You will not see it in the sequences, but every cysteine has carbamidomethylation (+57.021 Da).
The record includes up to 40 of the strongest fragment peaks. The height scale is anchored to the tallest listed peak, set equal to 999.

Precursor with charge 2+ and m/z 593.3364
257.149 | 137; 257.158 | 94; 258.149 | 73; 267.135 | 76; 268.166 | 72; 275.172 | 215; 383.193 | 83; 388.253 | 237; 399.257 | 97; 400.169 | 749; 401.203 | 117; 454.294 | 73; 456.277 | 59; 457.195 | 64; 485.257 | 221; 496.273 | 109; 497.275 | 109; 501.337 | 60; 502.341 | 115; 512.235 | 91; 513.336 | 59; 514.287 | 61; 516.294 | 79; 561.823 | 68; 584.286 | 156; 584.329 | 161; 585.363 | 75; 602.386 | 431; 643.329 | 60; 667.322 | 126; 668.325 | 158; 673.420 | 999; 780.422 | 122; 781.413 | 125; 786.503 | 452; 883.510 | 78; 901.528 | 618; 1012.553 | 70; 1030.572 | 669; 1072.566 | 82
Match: [Acetyl]-LEDLATLIQK
Certainty: fairly confident
Modifications: acetylation on the N-terminus
Calculated monoisotopic mass: 1184.6653 Da
Mass error: -5.9 ppm
Explained intensity: 74%
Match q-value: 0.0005
Source protein: Unconventional myosin-Ib (MYO1B, O43795)
Location: 704-713
Organism: Homo sapiens
Order not shown by the fragments: Q9-K10
Assignments: 275.172 is y2; 388.253 is y3; 501.337 is y4; 602.386 is y5; 673.420 is y6; 786.503 is y7; 901.528 is y8; 1030.572 is y9; 400.169 is b3; 584.286 is b5; 257.158 is y2-18; 1012.553 is y9-18; 267.135 is b2-18; 667.322 is b6-18; 257.149 is a2; 584.329 is p-18^2+; 399.257 is int(LATL); 401.203 is int(DLAT); 456.277 is int(TLIQ)

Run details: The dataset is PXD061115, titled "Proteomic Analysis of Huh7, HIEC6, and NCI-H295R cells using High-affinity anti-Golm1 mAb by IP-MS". Species sampled: Homo sapiens. Sample conditions: strain: HIEC-6; treatment: control IgG pull-down; extract: immunoprecipitation. Digestion enzyme: trypsin. The mass spectrometer was Bruker Daltonics timsTOF series.